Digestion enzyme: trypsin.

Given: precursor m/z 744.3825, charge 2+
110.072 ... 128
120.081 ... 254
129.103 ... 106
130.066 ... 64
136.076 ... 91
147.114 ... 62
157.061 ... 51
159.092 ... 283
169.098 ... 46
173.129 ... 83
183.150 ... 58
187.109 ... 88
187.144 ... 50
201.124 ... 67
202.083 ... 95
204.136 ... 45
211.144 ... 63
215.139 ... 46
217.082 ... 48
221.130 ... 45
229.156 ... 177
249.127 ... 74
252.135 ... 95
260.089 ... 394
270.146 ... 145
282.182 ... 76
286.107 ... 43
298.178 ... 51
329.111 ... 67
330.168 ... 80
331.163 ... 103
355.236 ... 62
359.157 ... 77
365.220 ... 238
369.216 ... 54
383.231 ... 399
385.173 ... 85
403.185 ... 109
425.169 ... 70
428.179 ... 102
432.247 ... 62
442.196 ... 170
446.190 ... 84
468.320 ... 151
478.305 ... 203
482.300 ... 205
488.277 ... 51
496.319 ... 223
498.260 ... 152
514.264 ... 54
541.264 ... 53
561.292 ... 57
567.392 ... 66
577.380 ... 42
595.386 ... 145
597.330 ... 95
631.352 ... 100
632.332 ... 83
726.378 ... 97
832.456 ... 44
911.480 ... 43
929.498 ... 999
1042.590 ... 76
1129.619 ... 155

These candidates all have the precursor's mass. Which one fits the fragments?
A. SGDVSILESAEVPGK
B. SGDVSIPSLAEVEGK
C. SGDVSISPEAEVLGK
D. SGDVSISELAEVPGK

Which one? B, SGDVSIPSLAEVEGK. Matched b and y ions: 8 for A, 12 for B, 8 for C and 8 for D.

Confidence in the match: high
Matched peaks: 147.114 (y1) | 204.136 (y2) | 432.247 (y4) | 561.292 (y5) | 632.332 (y6) | 832.456 (y8) | 929.498 (y9) | 1042.590 (y10) | 1129.619 (y11) | 260.089 (b3) | 359.157 (b4) | 446.190 (b5) | 129.103 (y1-H2O) | 187.109 (y2-NH3) | 911.480 (y9-H2O) | 428.179 (b5-H2O) | 541.264 (b6-H2O) | 331.163 (a4) | 298.178 (int. SIP) | 369.216 (int. PSLA) | 498.260 (int. PSLAE) | 597.330 (int. PSLAEV)